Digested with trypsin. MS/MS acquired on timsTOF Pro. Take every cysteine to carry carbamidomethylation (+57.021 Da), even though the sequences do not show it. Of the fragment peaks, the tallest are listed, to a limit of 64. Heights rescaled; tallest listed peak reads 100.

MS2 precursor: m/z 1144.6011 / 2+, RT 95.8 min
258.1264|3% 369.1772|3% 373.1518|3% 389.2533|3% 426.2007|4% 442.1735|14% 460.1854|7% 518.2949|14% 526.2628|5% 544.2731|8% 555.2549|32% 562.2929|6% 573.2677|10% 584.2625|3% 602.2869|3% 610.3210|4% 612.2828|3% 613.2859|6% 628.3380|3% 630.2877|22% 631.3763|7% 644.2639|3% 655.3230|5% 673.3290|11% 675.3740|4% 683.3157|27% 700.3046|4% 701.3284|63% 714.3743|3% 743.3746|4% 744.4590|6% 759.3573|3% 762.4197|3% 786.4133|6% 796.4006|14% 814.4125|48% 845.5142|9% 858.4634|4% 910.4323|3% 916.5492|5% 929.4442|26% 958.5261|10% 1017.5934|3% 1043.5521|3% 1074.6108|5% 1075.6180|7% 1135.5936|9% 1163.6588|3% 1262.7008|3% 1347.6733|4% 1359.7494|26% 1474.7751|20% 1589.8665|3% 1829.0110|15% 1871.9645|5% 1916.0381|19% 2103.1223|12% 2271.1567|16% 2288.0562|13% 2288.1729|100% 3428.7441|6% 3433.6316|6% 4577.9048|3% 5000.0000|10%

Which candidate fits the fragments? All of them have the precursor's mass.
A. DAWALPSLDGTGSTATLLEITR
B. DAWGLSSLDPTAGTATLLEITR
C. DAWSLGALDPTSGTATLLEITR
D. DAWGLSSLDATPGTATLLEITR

DAWSLGALDPTSGTATLLEITR, choice C. Count the b and y ions that match: 11 for A, 12 for B, 22 for C and 12 for D.

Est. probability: 0.99
What each peak is: {"internal AW": 258.1264, "b3": 373.1518, "y3": 389.2533, "b4-H2O": 442.1735, "b4": 460.1854, "y4": 518.2949, "b5-H2O": 555.2549, "b5": 573.2677, "b6-H2O": 612.2828, "b6": 630.2877, "y5": 631.3763, "a7": 673.3290, "b7-H2O": 683.3157, "b7": 701.3284, "y6": 744.4590, "a8": 786.4133, "b8-H2O": 796.4006, "b8": 814.4125, "y7": 845.5142, "y17++": 858.4634, "y8": 916.5492, "b9": 929.4442, "y19++": 958.5261, "y9": 1017.5934, "y10": 1074.6108, "y10 13C": 1075.6180, "p-H2O++": 1135.5936, "y12": 1262.7008, "y13": 1359.7494, "y14": 1474.7751, "y18": 1829.0110, "y19": 1916.0381, "p": 2288.1729}